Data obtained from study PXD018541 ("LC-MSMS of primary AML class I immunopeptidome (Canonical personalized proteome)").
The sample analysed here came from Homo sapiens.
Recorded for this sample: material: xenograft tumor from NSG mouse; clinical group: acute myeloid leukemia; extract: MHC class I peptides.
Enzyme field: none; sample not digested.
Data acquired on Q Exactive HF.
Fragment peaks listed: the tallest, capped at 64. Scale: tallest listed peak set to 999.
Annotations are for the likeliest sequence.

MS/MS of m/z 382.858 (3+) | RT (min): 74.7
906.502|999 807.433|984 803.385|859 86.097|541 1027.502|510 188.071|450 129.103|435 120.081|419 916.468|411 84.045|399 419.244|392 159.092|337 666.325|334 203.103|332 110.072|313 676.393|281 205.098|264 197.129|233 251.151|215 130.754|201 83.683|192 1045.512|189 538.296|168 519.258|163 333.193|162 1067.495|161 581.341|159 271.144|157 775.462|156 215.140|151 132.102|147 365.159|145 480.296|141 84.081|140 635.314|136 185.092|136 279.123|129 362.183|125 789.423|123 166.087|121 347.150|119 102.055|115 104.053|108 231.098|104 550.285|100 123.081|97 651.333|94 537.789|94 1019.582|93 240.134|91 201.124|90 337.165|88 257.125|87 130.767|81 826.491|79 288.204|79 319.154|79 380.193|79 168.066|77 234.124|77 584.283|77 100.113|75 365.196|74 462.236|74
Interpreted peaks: Imm-E-H2O at 84.05, Imm-K-NH3 at 84.08, Imm-L/I at 86.10, Imm-E at 102.06, Imm-H at 110.07, Imm-F at 120.08, Imm-W at 159.09, a2 at 203.10, y1 at 205.10, b2 at 231.10, y2 at 333.19, int. ELH-H2O at 362.18, int. ELH at 380.19, y3 at 462.24, y4 at 519.26, y5 at 666.33, y6 at 803.39, y7 at 916.47, y8-H2O at 1027.50, y8 at 1045.51
Call: TELHFGEKW (prob. 99%)
PTMs: none; Chemical formula: C54H75N13O15; Cleavages seen: 8 of 8; Neutral mass: 1145.552 Da